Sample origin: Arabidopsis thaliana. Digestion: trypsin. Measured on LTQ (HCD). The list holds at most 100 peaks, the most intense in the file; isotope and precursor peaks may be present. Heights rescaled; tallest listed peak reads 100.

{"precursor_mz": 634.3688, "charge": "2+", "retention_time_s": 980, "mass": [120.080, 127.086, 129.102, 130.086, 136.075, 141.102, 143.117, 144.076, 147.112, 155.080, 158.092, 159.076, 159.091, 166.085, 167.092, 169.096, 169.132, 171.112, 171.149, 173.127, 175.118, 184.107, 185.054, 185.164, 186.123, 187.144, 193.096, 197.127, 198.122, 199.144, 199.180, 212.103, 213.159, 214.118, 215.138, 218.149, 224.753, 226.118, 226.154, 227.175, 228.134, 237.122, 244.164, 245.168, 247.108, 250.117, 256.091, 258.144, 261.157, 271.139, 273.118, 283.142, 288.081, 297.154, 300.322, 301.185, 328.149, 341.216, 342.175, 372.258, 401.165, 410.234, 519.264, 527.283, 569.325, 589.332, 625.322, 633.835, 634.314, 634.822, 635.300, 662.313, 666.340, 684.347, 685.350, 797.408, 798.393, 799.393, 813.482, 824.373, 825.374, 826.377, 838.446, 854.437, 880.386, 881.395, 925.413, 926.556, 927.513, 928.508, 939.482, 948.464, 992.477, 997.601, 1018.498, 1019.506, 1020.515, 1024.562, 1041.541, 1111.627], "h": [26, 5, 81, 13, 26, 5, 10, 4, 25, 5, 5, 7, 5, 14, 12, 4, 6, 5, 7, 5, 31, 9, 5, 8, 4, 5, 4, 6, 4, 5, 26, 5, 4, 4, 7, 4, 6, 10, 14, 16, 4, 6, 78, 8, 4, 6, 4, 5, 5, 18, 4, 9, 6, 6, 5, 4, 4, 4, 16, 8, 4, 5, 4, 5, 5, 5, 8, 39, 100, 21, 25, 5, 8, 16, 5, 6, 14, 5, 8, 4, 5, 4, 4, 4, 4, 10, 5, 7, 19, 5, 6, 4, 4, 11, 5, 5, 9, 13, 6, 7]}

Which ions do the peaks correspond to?
129.10 -> a1+, 130.09 -> y1-NH3+, 147.11 -> y1+, 226.15 -> y2-H2O+, 244.16 -> y2+, 245.17 -> y2+ 13C, 271.14 -> b2+, 342.18 -> b3+, 372.26 -> y3+, 797.41 -> b7+, 813.48 -> y7+, 926.56 -> y8+, 997.60 -> y9+, 1024.56 -> b9+, 1111.63 -> y10+

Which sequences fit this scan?
(cam)-VNALENVVKPK, 0.85; none of these, 0.15

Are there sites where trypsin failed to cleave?
Zero missed sites.

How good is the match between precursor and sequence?
With a calculated m/z of 634.3721, the error comes to -5.2 ppm.